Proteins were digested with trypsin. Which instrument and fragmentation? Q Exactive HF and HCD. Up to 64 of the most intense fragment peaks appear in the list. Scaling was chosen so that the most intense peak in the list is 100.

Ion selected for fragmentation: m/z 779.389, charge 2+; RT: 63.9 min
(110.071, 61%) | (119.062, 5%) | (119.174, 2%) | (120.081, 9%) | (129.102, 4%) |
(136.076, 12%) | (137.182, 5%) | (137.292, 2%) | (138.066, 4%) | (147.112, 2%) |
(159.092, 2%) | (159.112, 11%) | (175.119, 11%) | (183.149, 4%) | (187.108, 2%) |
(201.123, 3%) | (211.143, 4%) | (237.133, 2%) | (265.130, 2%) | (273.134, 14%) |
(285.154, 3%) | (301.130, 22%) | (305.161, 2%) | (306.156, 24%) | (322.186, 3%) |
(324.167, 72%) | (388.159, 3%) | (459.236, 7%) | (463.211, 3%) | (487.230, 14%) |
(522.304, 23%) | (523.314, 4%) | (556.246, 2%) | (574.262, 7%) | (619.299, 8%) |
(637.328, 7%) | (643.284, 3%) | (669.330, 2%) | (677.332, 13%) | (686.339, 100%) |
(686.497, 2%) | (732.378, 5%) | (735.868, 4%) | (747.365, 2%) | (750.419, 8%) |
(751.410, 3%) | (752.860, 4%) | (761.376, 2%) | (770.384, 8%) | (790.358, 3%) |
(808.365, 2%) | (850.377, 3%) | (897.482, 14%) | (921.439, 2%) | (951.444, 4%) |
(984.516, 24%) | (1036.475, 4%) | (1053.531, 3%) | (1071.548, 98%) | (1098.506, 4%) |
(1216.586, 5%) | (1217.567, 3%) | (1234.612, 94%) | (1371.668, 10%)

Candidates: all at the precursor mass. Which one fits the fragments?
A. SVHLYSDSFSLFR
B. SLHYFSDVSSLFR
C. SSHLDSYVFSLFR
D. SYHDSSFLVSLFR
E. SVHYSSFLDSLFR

E (SVHYSSFLDSLFR). Matched b and y ion counts: 10 for A, 7 for B, 5 for C, 6 for D and 19 for E.

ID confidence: 99%
Fragment annotation: imm(H) at 110.071; imm(F) at 120.081; imm(Y) at 136.076; a2 at 159.112; y1 at 175.119; b2 at 187.108; internal SL at 201.123; internal VH at 237.133; internal HY-CO at 273.134; internal HY at 301.130; y2-NH3 at 305.161; b3-H2O at 306.156; y2 at 322.186; b3 at 324.167; internal HYS at 388.159; a4 at 459.236; b4 at 487.230; y4 at 522.304; b5 at 574.262; y5 at 637.328; b6-H2O at 643.284; y11-H2O²⁺ at 677.332; y11²⁺ at 686.339; y12²⁺ at 735.868; y6 at 750.419; parent-H2O²⁺ at 770.384; b7-H2O at 790.358; b7 at 808.365; y7 at 897.482; b8 at 921.439; y8 at 984.516; b9 at 1036.475; y9-H2O at 1053.531; y9 at 1071.548; y10 at 1234.612; y11 at 1371.668
Looks chimeric with: LEVHDEDIFYDDLLGVC(+57.02)QR (3+), giving y3 at 463.211; y5 at 619.299; y6 at 732.378; b8 at 951.444; b9 at 1098.506